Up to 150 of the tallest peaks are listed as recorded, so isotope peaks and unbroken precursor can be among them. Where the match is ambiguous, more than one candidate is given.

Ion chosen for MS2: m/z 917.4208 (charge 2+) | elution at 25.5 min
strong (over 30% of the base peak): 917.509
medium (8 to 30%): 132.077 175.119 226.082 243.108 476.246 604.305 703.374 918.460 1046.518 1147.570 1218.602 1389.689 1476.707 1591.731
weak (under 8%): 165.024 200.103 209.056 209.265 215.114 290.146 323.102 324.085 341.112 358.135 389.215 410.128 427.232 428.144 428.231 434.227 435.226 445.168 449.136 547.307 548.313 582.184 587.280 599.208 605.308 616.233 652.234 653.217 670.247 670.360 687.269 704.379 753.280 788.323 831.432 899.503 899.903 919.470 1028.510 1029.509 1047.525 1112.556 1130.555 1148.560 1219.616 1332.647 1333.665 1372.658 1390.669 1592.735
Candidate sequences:
1. NQDSGNATQSQVQSVDR: 0.99
Modifications: none; Chemical formula: C70H116N26O32; Monoisotopic mass: 1832.8249 Da; Precursor error: +1.2 ppm; Share of listed intensity explained: 51%; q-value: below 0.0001; Source protein: Glycerol operon regulatory protein (RAM_41080, A0A9R0P5E7); Observed mass: 1832.827 Da; Order taken from the database: N1-Q2, Q9-S10
Identified fragments: y1 175.119; a2 215.114; b2-NH3 226.082; b2 243.108; y2 290.146; b3-NH3 341.112; b3 358.135; y3 389.215; b4-NH3 428.144; b4 445.168; y4 476.246; y5-NH3 587.280; b6-NH3 599.208; y5 604.305; y5 M+1 605.308; b6 616.233; b7-NH3 670.247; b7 687.269; y6 703.374; y6 M+1 704.379; b8 788.323; y7 831.432; y9-H2O 1028.510; y9 1046.518; y9 M+1 1047.525; y10 1147.570; y11 1218.602; y12 1332.647; y14 1476.707; y15 1591.731; y15 M+1 1592.735

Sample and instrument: The sample was obtained from Amycolatopsis mediterranei S699. Sample details: material: cells. The digest was prepared with trypsin. The spectra were recorded on Q Exactive.